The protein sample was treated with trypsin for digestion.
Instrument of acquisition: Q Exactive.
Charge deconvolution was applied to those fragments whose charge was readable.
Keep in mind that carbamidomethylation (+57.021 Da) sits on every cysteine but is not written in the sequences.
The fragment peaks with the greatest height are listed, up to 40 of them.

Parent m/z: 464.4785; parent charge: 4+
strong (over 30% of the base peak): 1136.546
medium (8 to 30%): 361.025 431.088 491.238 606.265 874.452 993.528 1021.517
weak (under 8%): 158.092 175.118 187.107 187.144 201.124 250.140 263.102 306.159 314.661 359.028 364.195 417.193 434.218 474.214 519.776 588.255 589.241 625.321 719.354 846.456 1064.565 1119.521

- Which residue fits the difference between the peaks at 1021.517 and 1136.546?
  The distance between the peaks is 115.029, which fits the residue mass of aspartate (D), 115.027.

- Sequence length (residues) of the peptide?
  Its length is 15 residues.

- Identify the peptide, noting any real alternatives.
  RGEREVFFDLN[Deamidated]GQMR
Posterior probability: 0.99

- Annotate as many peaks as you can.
  175.118 is y(1)+ | 306.159 is y(2)+ | 434.218 is y(3)+ | 491.238 is y(4)+ | 606.265 is y(5)+ | 719.354 is y(6)+ | 250.140 is b(4)++ | 314.661 is b(5)++ | 364.195 is b(6)++ | 874.452 is b(7)+ | 1021.517 is b(8)+ | 1136.546 is b(9)+ | 625.321 is b(10)++ | 158.092 is y(1)-NH3+ | 417.193 is y(3)-NH3+ | 474.214 is y(4)-NH3+ | 589.241 is y(5)-NH3+ | 1119.521 is b(9)-NH3+ | 846.456 is a(7)+ | 993.528 is a(8)+ | 263.102 is FD internal